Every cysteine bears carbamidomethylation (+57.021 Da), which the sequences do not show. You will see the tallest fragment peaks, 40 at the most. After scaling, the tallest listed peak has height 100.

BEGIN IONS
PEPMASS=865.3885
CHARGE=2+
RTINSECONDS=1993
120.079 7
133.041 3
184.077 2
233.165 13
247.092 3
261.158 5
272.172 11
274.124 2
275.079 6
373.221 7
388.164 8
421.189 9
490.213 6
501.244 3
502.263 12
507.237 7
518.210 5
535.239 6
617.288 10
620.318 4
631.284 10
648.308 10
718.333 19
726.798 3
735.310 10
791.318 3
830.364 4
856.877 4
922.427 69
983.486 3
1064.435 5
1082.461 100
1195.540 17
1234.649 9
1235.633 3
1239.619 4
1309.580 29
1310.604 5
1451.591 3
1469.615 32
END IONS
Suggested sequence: FICNLCGFTDETPR
Est. probability: 99%
Formula: C74H112N20O24S2; Precursor mass error: +1.4 ppm; Intensity explained: 91%; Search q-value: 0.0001; Measured neutral mass: 1728.762 Da
Annotation: 120.079 -> immonium F, 133.041 -> immonium C(cam), 233.165 -> a2, 261.158 -> b2, 272.172 -> y2, 274.124 -> int IC, 275.079 -> int CN, 373.221 -> y3, 388.164 -> int ICN, 421.189 -> b3, 501.244 -> int ICNL, 502.263 -> y4, 507.237 -> a4, 518.210 -> b4-NH3, 535.239 -> b4, 617.288 -> y5, 620.318 -> a5, 631.284 -> b5-NH3, 648.308 -> b5, 718.333 -> y6, 726.798 -> y12-NH3(2+), 735.310 -> y12(2+), 791.318 -> b6-NH3, 856.877 -> parent-NH3(2+), 922.427 -> y8, 1064.435 -> y9-H2O, 1082.461 -> y9, 1195.540 -> y10, 1309.580 -> y11, 1451.591 -> y12-H2O, 1469.615 -> y12

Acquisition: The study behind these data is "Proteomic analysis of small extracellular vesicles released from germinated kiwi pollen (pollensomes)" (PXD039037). Species sampled: Actinidia chinensis. Conditions of this sample: material: extracellular vesicles from pollen; treatment: germinated pollen; medium: germination medium (10% sucrose, boric acid, calcium nitrate). Proteins were subjected to digestion with trypsin. MS instrument: TripleTOF 6600.